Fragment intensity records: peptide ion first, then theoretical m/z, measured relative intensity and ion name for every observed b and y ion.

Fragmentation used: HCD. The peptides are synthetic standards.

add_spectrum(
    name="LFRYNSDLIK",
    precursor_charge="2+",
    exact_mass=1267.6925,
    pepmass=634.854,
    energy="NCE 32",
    msms={147.113: (58, "y1"), 260.197: (23, "y2"), 261.160: (2, "b2"), 347.687: (1, "b5++"), 373.281: (12, "y3"), 391.203: (1, "b6++"), 417.261: (3, "b3"), 448.717: (20, "b7++"), 488.308: (1, "y4"), 505.259: (4, "b8++"), 561.801: (1, "b9++"), 575.340: (2, "y5"), 578.311: (1, "y9++"), 580.324: (1, "b4"), 689.383: (1, "y6"), 694.367: (2, "b5"), 781.399: (2, "b6"), 852.446: (3, "y7"), 896.426: (100, "b7"), 1008.547: (2, "y8"), 1009.510: (69, "b8"), 1122.594: (28, "b9")}
)

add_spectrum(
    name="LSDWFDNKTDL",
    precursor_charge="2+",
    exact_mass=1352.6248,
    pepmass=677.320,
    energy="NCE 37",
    msms={132.102: (41, "y1"), 201.123: (100, "b2"), 247.129: (35, "y2"), 316.150: (87, "b3"), 348.177: (5, "y3"), 476.271: (77, "y4"), 502.230: (21, "b4"), 590.314: (62, "y5"), 649.298: (7, "b5"), 705.341: (65, "y6"), 852.410: (77, "y7"), 1038.489: (17, "y8"), 1153.516: (6, "y9"), 1222.537: (11, "b10"), 1240.548: (13, "y10")}
)

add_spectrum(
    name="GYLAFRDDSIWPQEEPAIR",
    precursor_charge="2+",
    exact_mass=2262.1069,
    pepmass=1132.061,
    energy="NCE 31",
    msms={175.119: (47, "y1"), 221.092: (7, "b2"), 288.203: (6, "y2"), 334.176: (15, "b3"), 405.213: (6, "b4"), 456.293: (97, "y4"), 552.282: (4, "b5"), 585.336: (37, "y5"), 708.383: (11, "b6"), 714.378: (6, "y6"), 823.410: (22, "b7"), 842.437: (6, "y7"), 856.424: (3, "y14++"), 929.958: (3, "y15++"), 938.437: (100, "b8"), 939.489: (68, "y8"), 952.944: (2, "b16++"), 965.476: (6, "y16++"), 1022.018: (3, "y17++"), 1025.469: (7, "b9"), 1125.569: (30, "y9"), 1138.553: (16, "b10"), 1238.653: (5, "y10"), 1324.632: (44, "b11"), 1325.685: (96, "y11"), 1440.712: (21, "y12"), 1555.739: (14, "y13"), 1678.786: (20, "b14"), 1807.829: (29, "b15")}
)